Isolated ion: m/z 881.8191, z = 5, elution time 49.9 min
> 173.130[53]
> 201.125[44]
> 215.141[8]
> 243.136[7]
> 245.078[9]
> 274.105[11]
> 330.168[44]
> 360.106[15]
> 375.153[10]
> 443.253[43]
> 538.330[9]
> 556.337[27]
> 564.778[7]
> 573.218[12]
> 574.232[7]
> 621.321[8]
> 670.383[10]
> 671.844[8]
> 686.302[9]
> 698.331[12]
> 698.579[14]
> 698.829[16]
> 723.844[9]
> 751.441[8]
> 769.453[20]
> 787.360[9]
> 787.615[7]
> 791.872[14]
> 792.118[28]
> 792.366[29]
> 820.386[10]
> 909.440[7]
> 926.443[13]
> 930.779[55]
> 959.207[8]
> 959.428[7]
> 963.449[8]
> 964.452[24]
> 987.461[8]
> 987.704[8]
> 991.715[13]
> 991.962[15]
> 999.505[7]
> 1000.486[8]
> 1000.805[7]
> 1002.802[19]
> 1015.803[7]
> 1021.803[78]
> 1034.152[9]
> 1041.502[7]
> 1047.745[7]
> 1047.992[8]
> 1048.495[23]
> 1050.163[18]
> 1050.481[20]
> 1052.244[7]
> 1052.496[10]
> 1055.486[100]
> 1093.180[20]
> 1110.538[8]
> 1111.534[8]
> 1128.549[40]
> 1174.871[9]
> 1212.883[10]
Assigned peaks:
- y15 2+, 926.443
- y17 2+ +PM[+15.9949], 1048.495
- y23 3+, 930.779
- y24 3+ +T, 964.452
- y25 3+ +D, 1002.802
- y26 3+ +G, 1021.803
- y27 3+ +T, 1055.486
- y28 3+ +I, 1093.180
- y31 3+ +DDE, 1212.883
- b2 +TV, 201.125
- b3 +E, 330.168
- b4 +I, 443.253
- b5 +I, 556.337
- b6 +N, 670.383
- b7 +V, 769.453
- b9 +DD, 999.505
- b10 +E, 1128.549
- b5-H2O, 538.330
- b7-H2O, 751.441
- b10-H2O, 1110.538
- a2, 173.130
- IT internal, 215.141
- EI internal, 243.136
- DE internal, 245.078
- TGD internal, 274.105
- DDE internal, 360.106
- TGDT internal, 375.153
- b10-H2O M+1, 1111.534
Top hit: TVEIINVDDEITGDTPMESHLPM[+15.9949]PAIEHEHLNHYNSYK
Assignment confidence: 80%
Also possible: TVEIINVDDEITGDTPM[+15.9949]ESHLPMPAIEHEHLNHYNSYK - 10%

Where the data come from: This one is from Homo sapiens. Digest: trypsin. Precursor fragmentation: HCD.